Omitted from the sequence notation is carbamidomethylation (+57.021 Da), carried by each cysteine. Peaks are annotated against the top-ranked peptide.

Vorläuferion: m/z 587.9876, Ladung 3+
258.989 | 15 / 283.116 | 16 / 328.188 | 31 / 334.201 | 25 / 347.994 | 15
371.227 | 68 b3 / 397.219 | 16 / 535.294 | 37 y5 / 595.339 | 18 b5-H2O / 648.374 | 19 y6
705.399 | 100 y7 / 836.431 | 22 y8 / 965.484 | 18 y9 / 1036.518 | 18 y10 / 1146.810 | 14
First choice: EIKEILAEMGLSLGMK
Confidence: probable, 90%
Other possibilities: n/a
Calculated mass: 1760.9416 Da
Matched intensity: 69%
Bonds covered: 7 of 15
From protein: DNA-directed RNA polymerase subunit alpha (rpoA, Q1D748)
Position in protein: 308-323
Precursor neutral mass: 1760.941 Da
Stretches of unproven order: E1-K3, E4-L6, S12-K16

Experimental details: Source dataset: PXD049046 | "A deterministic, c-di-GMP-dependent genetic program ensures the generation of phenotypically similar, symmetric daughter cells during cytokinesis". Sample organism: Myxococcus xanthus. Recorded for this sample: material: cells; treatment: biotin 100 µM and cephalexin 35 µg/ml; time: 4 h; medium: 1% CTT liquid medium; extract: streptavidin enrichment of biotinylated proteins, on-bead tryptic digest. Cleaved with trypsin. Instrument: Orbitrap Exploris 480 (fragmentation by HCD).